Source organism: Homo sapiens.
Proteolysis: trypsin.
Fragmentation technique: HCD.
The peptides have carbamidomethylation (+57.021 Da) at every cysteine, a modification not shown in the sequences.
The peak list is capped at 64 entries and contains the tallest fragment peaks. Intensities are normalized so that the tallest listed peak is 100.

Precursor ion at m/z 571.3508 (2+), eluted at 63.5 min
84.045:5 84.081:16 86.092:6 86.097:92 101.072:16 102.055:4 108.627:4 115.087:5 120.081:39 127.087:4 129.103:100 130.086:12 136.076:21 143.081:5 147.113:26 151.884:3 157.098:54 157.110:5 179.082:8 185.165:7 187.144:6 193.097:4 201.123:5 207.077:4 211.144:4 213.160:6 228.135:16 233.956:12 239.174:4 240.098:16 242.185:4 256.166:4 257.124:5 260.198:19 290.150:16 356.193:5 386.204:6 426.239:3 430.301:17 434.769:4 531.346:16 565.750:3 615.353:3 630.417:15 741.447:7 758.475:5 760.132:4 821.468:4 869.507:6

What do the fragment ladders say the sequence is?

At charge 2+, a precursor m/z of 571.3508 gives a neutral mass of 1140.687 Da.

Reading from the C-terminal end, the y series starts at water plus a proton (19.018):
y1 147.113: +128.095 = K
y2 260.198: +113.085 = L/I
y4 430.301: +170.103 = a gap consistent with A + V, or G + L/I
y5 531.346: +101.045 = T
y6 630.417: +99.071 = V
y7 758.475: +128.058 = Q
Last y ion to whole peptide (MH+): 383.22 = an open gap

Starting from a proton (1.007), the b series reads from the N-terminus:
b? 157.098: +156.091 = a gap consistent with R, or G + V
b? 256.166: +99.068 = V

Joining the ladders at b 256.166 and y 758.475: 128.06 = Q

Putting the steps together: (156.091 Da)VQQVT(170.103 Da)LK. This is not a full sequence. Leu and Ile weigh the same, so both are written L.

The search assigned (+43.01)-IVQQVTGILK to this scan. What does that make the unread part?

(+43.01)-I weighs 156.090, for the gap of 156.091.
GI weighs 170.106, for the gap of 170.103.
Peptide mass: 1140.687 Da (calculated).

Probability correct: 99%
Assigned peaks:
  147.113 y1 +K
  260.198 y2 +L
  430.301 y4 +GI
  531.346 y5 +T
  630.417 y6 +V
  758.475 y7 +Q
  157.098 b1 +(+43.01)-I
  256.166 b2 +V
  130.086 y1-NH3
  242.185 y2-H2O
  741.447 y7-NH3
  869.507 y8-NH3
  434.769 y8-H2O++
  129.103 a1
  201.123 int VT
  228.135 int VQ
  257.124 int QQ
  356.193 int VQQ
  386.204 int QVTG
  84.045 imm(Q-NH3)
  84.081 imm(K-NH3)
  86.097 imm(L/I)
  101.072 imm(Q)